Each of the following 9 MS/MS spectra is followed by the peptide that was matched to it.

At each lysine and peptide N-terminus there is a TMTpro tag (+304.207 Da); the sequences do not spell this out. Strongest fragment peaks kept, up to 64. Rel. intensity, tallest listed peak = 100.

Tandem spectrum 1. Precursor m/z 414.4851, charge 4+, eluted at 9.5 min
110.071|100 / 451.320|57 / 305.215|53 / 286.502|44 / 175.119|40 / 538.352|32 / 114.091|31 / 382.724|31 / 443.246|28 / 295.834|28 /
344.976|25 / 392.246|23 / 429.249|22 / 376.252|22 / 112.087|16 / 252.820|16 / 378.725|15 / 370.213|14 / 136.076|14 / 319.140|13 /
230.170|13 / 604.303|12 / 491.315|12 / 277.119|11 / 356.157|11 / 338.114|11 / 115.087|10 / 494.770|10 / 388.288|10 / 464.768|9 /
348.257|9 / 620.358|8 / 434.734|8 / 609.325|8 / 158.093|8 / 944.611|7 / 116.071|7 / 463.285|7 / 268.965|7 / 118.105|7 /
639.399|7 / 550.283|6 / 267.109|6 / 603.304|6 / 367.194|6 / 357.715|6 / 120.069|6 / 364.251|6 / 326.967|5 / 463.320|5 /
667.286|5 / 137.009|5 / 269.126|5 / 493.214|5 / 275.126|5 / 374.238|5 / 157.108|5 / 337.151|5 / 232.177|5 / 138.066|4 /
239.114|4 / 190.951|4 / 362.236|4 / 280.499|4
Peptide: ASHREMTSK
Match confidence: almost certain
Modifications: only the fixed ones
Measured neutral mass: 1653.911 Da
Ions assigned:
110.071|100 imm H / 451.320|57 y1 / 305.215|53 cleaved tag / 286.502|44 ? / 175.119|40 ? / 538.352|32 y2 / 114.091|31 ? / 382.724|31 ? / 443.246|28 b5++ / 295.834|28 b5+++ /
344.976|25 ? / 392.246|23 ? / 429.249|22 ? / 376.252|22 b1 / 112.087|16 imm R-NH3 / 252.820|16 b4+++ / 378.725|15 b4++ / 370.213|14 b4-NH3++ / 136.076|14 ? / 319.140|13 ? /
230.170|13 ? / 604.303|12 ? / 491.315|12 ? / 277.119|11 ? / 356.157|11 ? / 338.114|11 ? / 115.087|10 ? / 494.770|10 ? / 388.288|10 ? / 464.768|9 ? /
348.257|9 a1 / 620.358|8 ? / 434.734|8 b5-NH3++ / 609.325|8 ? / 158.093|8 ? / 944.611|7 ? / 116.071|7 ? / 463.285|7 b2 / 268.965|7 ? / 118.105|7 ? /
639.399|7 y3 / 550.283|6 b7-H2O++ / 267.109|6 ? / 603.304|6 ? / 367.194|6 ? / 357.715|6 ? / 120.069|6 ? / 364.251|6 ? / 326.967|5 ? / 463.320|5 ? /
667.286|5 ? / 137.009|5 ? / 269.126|5 ? / 493.214|5 ? / 275.126|5 ? / 374.238|5 ? / 157.108|5 ? / 337.151|5 ? / 232.177|5 ? / 138.066|4 ? /
239.114|4 ? / 190.951|4 ? / 362.236|4 ? / 280.499|4 ?

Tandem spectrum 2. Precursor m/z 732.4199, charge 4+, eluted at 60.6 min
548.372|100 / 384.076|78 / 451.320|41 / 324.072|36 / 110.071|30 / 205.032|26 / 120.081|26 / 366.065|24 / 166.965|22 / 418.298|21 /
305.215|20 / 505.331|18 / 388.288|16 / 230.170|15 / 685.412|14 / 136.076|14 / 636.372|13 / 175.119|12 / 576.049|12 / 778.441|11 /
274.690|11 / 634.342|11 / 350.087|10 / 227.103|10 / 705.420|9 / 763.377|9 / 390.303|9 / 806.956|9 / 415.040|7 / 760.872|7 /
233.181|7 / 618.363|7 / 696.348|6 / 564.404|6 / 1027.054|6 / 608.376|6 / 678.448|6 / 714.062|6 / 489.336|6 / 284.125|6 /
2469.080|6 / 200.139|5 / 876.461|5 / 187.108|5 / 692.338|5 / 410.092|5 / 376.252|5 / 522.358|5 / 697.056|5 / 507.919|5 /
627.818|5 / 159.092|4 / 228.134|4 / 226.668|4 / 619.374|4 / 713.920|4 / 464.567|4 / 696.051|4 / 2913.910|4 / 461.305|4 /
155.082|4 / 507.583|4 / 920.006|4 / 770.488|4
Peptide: ISMPGFKGEGPEVDVNLPK
Match confidence: almost certain
Modifications: only the fixed ones
Measured neutral mass: 2925.650 Da
Ions assigned:
548.372|100 y2 / 384.076|78 ? / 451.320|41 y1 / 324.072|36 ? / 110.071|30 ? / 205.032|26 ? / 120.081|26 imm F / 366.065|24 ? / 166.965|22 ? / 418.298|21 b1 /
305.215|20 cleaved tag / 505.331|18 b2 / 388.288|16 ? / 230.170|15 ? / 685.412|14 b7++ / 136.076|14 ? / 636.372|13 b3 / 175.119|12 ? / 576.049|12 ? / 778.441|11 b9++ /
274.690|11 y2++ / 634.342|11 ? / 350.087|10 ? / 227.103|10 ? / 705.420|9 ? / 763.377|9 ? / 390.303|9 a1 / 806.956|9 b10++ / 415.040|7 ? / 760.872|7 ? /
233.181|7 ? / 618.363|7 b3-H2O / 696.348|6 ? / 564.404|6 ? / 1027.054|6 b14++ / 608.376|6 a3 / 678.448|6 ? / 714.062|6 ? / 489.336|6 ? / 284.125|6 int(EGP) /
2469.080|6 ? / 200.139|5 ? / 876.461|5 ? / 187.108|5 ? / 692.338|5 ? / 410.092|5 ? / 376.252|5 ? / 522.358|5 ? / 697.056|5 ? / 507.919|5 ? /
627.818|5 ? / 159.092|4 ? / 228.134|4 ? / 226.668|4 ? / 619.374|4 int(KGE) / 713.920|4 b8++ / 464.567|4 ? / 696.051|4 ? / 2913.910|4 ? / 461.305|4 ? /
155.082|4 ? / 507.583|4 ? / 920.006|4 b12++ / 770.488|4 ?

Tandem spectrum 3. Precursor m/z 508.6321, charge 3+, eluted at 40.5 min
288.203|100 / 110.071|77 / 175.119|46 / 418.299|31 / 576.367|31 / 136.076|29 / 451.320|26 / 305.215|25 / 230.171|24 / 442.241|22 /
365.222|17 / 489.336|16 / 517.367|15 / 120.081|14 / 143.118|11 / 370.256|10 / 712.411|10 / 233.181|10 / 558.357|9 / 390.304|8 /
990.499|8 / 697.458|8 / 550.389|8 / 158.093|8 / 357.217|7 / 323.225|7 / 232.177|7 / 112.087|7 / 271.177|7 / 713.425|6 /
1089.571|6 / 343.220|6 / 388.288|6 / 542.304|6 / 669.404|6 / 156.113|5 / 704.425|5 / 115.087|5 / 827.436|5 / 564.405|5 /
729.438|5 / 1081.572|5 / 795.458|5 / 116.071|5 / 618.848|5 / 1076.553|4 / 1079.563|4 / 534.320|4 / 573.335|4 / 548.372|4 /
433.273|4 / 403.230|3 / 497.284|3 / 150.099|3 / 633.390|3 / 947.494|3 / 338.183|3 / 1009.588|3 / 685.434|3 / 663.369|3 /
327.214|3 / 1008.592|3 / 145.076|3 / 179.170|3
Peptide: LVYDGIRDIR
Match confidence: almost certain
Modifications: only the fixed ones
Measured neutral mass: 1522.874 Da
Ions assigned:
288.203|100 y2 / 110.071|77 ? / 175.119|46 y1 / 418.299|31 b1 / 576.367|31 ? / 136.076|29 imm Y / 451.320|26 ? / 305.215|25 cleaved tag / 230.171|24 ? / 442.241|22 int(DGIR) /
365.222|17 y6++ / 489.336|16 ? / 517.367|15 b2 / 120.081|14 ? / 143.118|11 ? / 370.256|10 ? / 712.411|10 y6-NH3 / 233.181|10 ? / 558.357|9 ? / 390.304|8 a1 /
990.499|8 y8-NH3 / 697.458|8 ? / 550.389|8 ? / 158.093|8 y1-NH3 / 357.217|7 ? / 323.225|7 ? / 232.177|7 ? / 112.087|7 imm R-NH3 / 271.177|7 y2-NH3 / 713.425|6 ? /
1089.571|6 y9-NH3 / 343.220|6 ? / 388.288|6 ? / 542.304|6 y4-NH3 / 669.404|6 ? / 156.113|5 ? / 704.425|5 ? / 115.087|5 ? / 827.436|5 y7-NH3 / 564.405|5 ? /
729.438|5 y6 / 1081.572|5 ? / 795.458|5 b4 / 116.071|5 ? / 618.848|5 b8++ / 1076.553|4 ? / 1079.563|4 ? / 534.320|4 ? / 573.335|4 ? / 548.372|4 ? /
433.273|4 ? / 403.230|3 y3 / 497.284|3 ? / 150.099|3 ? / 633.390|3 ? / 947.494|3 ? / 338.183|3 ? / 1009.588|3 ? / 685.434|3 ? / 663.369|3 ? /
327.214|3 int(GIR) / 1008.592|3 ? / 145.076|3 ? / 179.170|3 ?

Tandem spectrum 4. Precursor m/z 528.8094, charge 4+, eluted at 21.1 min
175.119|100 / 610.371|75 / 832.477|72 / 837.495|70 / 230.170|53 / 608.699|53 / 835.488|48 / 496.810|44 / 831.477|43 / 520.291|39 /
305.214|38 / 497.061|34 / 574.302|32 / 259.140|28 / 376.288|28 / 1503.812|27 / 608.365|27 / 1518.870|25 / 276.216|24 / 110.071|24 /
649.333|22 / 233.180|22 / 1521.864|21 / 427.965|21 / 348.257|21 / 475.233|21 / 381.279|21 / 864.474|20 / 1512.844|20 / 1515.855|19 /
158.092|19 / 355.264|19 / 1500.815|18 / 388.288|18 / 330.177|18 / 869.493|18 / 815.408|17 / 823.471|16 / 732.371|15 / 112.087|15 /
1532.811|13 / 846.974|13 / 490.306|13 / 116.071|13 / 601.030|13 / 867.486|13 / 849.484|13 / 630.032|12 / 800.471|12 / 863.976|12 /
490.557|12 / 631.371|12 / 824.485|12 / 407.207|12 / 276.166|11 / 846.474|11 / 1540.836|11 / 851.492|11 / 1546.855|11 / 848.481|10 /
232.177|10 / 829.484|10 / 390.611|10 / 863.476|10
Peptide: KKM(+15.99)M(+15.99)EIMTR
Match confidence: almost certain
Modifications: oxidation on M3 and oxidation on M4
Measured neutral mass: 2111.208 Da
Ions assigned:
175.119|100 y1 / 610.371|75 ? / 832.477|72 ? / 837.495|70 ? / 230.170|53 ? / 608.699|53 ? / 835.488|48 ? / 496.810|44 ? / 831.477|43 ? / 520.291|39 y4 /
305.214|38 cleaved tag / 497.061|34 ? / 574.302|32 ? / 259.140|28 y2-NH3 / 376.288|28 ? / 1503.812|27 ? / 608.365|27 ? / 1518.870|25 ? / 276.216|24 ? / 110.071|24 ? /
649.333|22 y5 / 233.180|22 ? / 1521.864|21 ? / 427.965|21 ? / 348.257|21 ? / 475.233|21 ? / 381.279|21 ? / 864.474|20 ? / 1512.844|20 ? / 1515.855|19 ? /
158.092|19 y1-NH3 / 355.264|19 ? / 1500.815|18 ? / 388.288|18 ? / 330.177|18 ? / 869.493|18 ? / 815.408|17 ? / 823.471|16 ? / 732.371|15 y6-CH4SO / 112.087|15 imm R-NH3 /
1532.811|13 ? / 846.974|13 ? / 490.306|13 ? / 116.071|13 ? / 601.030|13 ? / 867.486|13 ? / 849.484|13 ? / 630.032|12 ? / 800.471|12 ? / 863.976|12 ? /
490.557|12 ? / 631.371|12 ? / 824.485|12 ? / 407.207|12 y3 / 276.166|11 y2 / 846.474|11 ? / 1540.836|11 ? / 851.492|11 ? / 1546.855|11 ? / 848.481|10 ? /
232.177|10 ? / 829.484|10 ? / 390.611|10 b2+++ / 863.476|10 ?

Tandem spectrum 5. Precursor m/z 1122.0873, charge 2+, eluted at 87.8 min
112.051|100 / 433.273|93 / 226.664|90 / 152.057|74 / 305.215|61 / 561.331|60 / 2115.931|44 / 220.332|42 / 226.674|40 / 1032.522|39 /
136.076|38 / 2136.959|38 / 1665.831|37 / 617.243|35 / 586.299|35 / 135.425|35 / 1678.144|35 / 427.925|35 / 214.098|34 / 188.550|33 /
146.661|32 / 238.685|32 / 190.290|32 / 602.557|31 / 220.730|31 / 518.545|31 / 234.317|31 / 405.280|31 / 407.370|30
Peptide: QQPPDLVEFAVEYFTR
Match confidence: highly likely
Modifications: only the fixed ones
Measured neutral mass: 2242.160 Da
Ions assigned:
112.051|100 ? / 433.273|93 b1 / 226.664|90 ? / 152.057|74 ? / 305.215|61 cleaved tag / 561.331|60 b2 / 2115.931|44 ? / 220.332|42 ? / 226.674|40 ? / 1032.522|39 y8 /
136.076|38 imm Y / 2136.959|38 ? / 1665.831|37 y14-NH3 / 617.243|35 ? / 586.299|35 y4 / 135.425|35 ? / 1678.144|35 ? / 427.925|35 ? / 214.098|34 ? / 188.550|33 ? /
146.661|32 ? / 238.685|32 ? / 190.290|32 ? / 602.557|31 ? / 220.730|31 ? / 518.545|31 ? / 234.317|31 ? / 405.280|31 a1 / 407.370|30 ?

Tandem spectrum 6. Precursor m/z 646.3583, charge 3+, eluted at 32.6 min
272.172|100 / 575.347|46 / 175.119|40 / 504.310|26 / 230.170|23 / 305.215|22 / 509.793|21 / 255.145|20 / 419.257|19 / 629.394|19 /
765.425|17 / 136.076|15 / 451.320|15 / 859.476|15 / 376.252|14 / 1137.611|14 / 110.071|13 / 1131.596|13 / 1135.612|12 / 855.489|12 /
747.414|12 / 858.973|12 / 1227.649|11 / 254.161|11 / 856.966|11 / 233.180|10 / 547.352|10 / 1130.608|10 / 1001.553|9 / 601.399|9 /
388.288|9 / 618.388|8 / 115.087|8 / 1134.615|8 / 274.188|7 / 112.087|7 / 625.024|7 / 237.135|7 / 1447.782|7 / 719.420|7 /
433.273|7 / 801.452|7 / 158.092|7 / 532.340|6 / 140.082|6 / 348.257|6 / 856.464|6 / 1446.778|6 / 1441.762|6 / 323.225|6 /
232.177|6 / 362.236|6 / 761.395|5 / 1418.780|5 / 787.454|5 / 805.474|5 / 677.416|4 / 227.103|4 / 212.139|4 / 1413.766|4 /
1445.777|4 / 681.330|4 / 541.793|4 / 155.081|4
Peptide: GGPLPEPRPLM(+15.99)AEPR
Match confidence: highly likely
Modifications: oxidation on M11
Measured neutral mass: 1936.053 Da
Ions assigned:
272.172|100 y2 / 575.347|46 ? / 175.119|40 y1 / 504.310|26 ? / 230.170|23 ? / 305.215|22 cleaved tag / 509.793|21 y9-CH4SO++ / 255.145|20 y2-NH3 / 419.257|19 b2 / 629.394|19 b4 /
765.425|17 y7-CH4SO / 136.076|15 ? / 451.320|15 ? / 859.476|15 ? / 376.252|14 ? / 1137.611|14 ? / 110.071|13 ? / 1131.596|13 ? / 1135.612|12 ? / 855.489|12 b6 /
747.414|12 ? / 858.973|12 ? / 1227.649|11 ? / 254.161|11 y2-H2O / 856.966|11 ? / 233.180|10 ? / 547.352|10 ? / 1130.608|10 ? / 1001.553|9 ? / 601.399|9 a4 /
388.288|9 ? / 618.388|8 ? / 115.087|8 ? / 1134.615|8 ? / 274.188|7 ? / 112.087|7 imm R-NH3 / 625.024|7 precursor-CH4SO+++ / 237.135|7 ? / 1447.782|7 ? / 719.420|7 ? /
433.273|7 ? / 801.452|7 ? / 158.092|7 y1-NH3 / 532.340|6 ? / 140.082|6 ? / 348.257|6 ? / 856.464|6 ? / 1446.778|6 ? / 1441.762|6 ? / 323.225|6 ? /
232.177|6 ? / 362.236|6 b1 / 761.395|5 ? / 1418.780|5 ? / 787.454|5 ? / 805.474|5 ? / 677.416|4 ? / 227.103|4 ? / 212.139|4 ? / 1413.766|4 ? /
1445.777|4 ? / 681.330|4 ? / 541.793|4 y9++ / 155.081|4 ?

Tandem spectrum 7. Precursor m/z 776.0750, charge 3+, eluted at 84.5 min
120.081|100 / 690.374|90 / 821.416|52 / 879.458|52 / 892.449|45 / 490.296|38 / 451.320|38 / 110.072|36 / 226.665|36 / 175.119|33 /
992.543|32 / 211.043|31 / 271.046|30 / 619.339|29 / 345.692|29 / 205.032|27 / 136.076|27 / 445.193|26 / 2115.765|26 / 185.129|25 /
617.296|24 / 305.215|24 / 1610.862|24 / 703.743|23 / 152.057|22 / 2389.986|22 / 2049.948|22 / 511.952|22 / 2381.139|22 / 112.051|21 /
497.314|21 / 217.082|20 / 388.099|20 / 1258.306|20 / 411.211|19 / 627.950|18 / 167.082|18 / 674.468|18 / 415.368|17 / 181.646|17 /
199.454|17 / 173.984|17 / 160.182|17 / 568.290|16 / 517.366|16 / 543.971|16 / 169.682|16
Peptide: ANEAMAIDTLLISDELFR
Match confidence: highly likely
Modifications: only the fixed ones
Measured neutral mass: 2325.203 Da
Ions assigned:
120.081|100 imm F / 690.374|90 b4 / 821.416|52 b5 / 879.458|52 y7 / 892.449|45 b6 / 490.296|38 b2 / 451.320|38 ? / 110.072|36 ? / 226.665|36 ? / 175.119|33 y1 /
992.543|32 y8 / 211.043|31 ? / 271.046|30 ? / 619.339|29 b3 / 345.692|29 ? / 205.032|27 ? / 136.076|27 ? / 445.193|26 int(ISDE) / 2115.765|26 ? / 185.129|25 ? /
617.296|24 ? / 305.215|24 cleaved tag / 1610.862|24 ? / 703.743|23 ? / 152.057|22 ? / 2389.986|22 ? / 2049.948|22 ? / 511.952|22 ? / 2381.139|22 ? / 112.051|21 ? /
497.314|21 ? / 217.082|20 ? / 388.099|20 ? / 1258.306|20 ? / 411.211|19 ? / 627.950|18 ? / 167.082|18 ? / 674.468|18 ? / 415.368|17 ? / 181.646|17 ? /
199.454|17 ? / 173.984|17 ? / 160.182|17 ? / 568.290|16 ? / 517.366|16 ? / 543.971|16 ? / 169.682|16 ?

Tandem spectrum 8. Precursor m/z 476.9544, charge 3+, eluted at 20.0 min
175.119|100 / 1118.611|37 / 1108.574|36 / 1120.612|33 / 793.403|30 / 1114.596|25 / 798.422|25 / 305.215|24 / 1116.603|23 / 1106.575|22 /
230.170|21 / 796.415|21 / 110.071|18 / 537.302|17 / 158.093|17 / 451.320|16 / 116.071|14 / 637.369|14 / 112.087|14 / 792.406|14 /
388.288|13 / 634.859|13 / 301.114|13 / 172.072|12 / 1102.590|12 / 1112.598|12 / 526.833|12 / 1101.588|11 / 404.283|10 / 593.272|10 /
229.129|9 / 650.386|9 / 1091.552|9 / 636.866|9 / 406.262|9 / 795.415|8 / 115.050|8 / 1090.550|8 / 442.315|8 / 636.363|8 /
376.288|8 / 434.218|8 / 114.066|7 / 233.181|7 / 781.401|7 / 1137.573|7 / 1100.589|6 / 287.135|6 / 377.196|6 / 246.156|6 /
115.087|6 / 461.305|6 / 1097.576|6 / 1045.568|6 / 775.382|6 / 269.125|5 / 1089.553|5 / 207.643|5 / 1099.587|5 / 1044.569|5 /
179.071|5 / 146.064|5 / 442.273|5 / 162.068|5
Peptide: VKDTMAR
Match confidence: almost certain
Modifications: only the fixed ones
Measured neutral mass: 1427.841 Da
Ions assigned:
175.119|100 y1 / 1118.611|37 ? / 1108.574|36 ? / 1120.612|33 ? / 793.403|30 ? / 1114.596|25 ? / 798.422|25 ? / 305.215|24 cleaved tag / 1116.603|23 ? / 1106.575|22 ? /
230.170|21 ? / 796.415|21 ? / 110.071|18 ? / 537.302|17 ? / 158.093|17 y1-NH3 / 451.320|16 ? / 116.071|14 ? / 637.369|14 ? / 112.087|14 imm R-NH3 / 792.406|14 ? /
388.288|13 ? / 634.859|13 ? / 301.114|13 ? / 172.072|12 ? / 1102.590|12 ? / 1112.598|12 ? / 526.833|12 b4++ / 1101.588|11 ? / 404.283|10 b1 / 593.272|10 y5 /
229.129|9 y2-NH3 / 650.386|9 ? / 1091.552|9 ? / 636.866|9 ? / 406.262|9 ? / 795.415|8 ? / 115.050|8 ? / 1090.550|8 ? / 442.315|8 ? / 636.363|8 ? /
376.288|8 a1 / 434.218|8 ? / 114.066|7 ? / 233.181|7 ? / 781.401|7 ? / 1137.573|7 ? / 1100.589|6 ? / 287.135|6 ? / 377.196|6 y3 / 246.156|6 y2 /
115.087|6 ? / 461.305|6 ? / 1097.576|6 ? / 1045.568|6 ? / 775.382|6 ? / 269.125|5 ? / 1089.553|5 ? / 207.643|5 ? / 1099.587|5 ? / 1044.569|5 ? /
179.071|5 ? / 146.064|5 ? / 442.273|5 ? / 162.068|5 ?

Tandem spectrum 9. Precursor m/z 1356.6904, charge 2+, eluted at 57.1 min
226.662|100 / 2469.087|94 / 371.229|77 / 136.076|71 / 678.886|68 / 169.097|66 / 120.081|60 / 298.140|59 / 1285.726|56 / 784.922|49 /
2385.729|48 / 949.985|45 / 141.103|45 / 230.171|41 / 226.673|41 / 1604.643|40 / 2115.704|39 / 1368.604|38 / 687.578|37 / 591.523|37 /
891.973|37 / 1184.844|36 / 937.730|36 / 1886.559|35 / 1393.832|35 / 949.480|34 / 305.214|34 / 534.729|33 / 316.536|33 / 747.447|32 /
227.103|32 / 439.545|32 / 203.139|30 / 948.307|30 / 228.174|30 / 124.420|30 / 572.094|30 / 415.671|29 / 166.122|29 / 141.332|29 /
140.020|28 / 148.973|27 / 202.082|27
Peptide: TDKSSASAPDVDDPEAFPALA
Match confidence: highly likely
Modifications: only the fixed ones
Measured neutral mass: 2711.366 Da
Ions assigned:
226.662|100 ? / 2469.087|94 ? / 371.229|77 y4 / 136.076|71 ? / 678.886|68 ? / 169.097|66 ? / 120.081|60 imm F / 298.140|59 ? / 1285.726|56 b7 / 784.922|49 b10++ /
2385.729|48 ? / 949.985|45 b13++ M+1 / 141.103|45 ? / 230.171|41 ? / 226.673|41 ? / 1604.643|40 ? / 2115.704|39 ? / 1368.604|38 ? / 687.578|37 ? / 591.523|37 ? /
891.973|37 b12++ / 1184.844|36 ? / 937.730|36 ? / 1886.559|35 ? / 1393.832|35 ? / 949.480|34 b13++ / 305.214|34 cleaved tag / 534.729|33 ? / 316.536|33 ? / 747.447|32 ? /
227.103|32 ? / 439.545|32 ? / 203.139|30 y2 / 948.307|30 ? / 228.174|30 ? / 124.420|30 ? / 572.094|30 ? / 415.671|29 ? / 166.122|29 ? / 141.332|29 ? /
140.020|28 ? / 148.973|27 ? / 202.082|27 ?

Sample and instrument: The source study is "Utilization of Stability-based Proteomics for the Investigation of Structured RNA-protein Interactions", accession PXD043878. This one is from Homo sapiens. Sample conditions: strain: LNCaP; material: nuclear lysate. Protease used: trypsin. Fragmentation was carried out by HCD, with Orbitrap Exploris 480 as the instrument.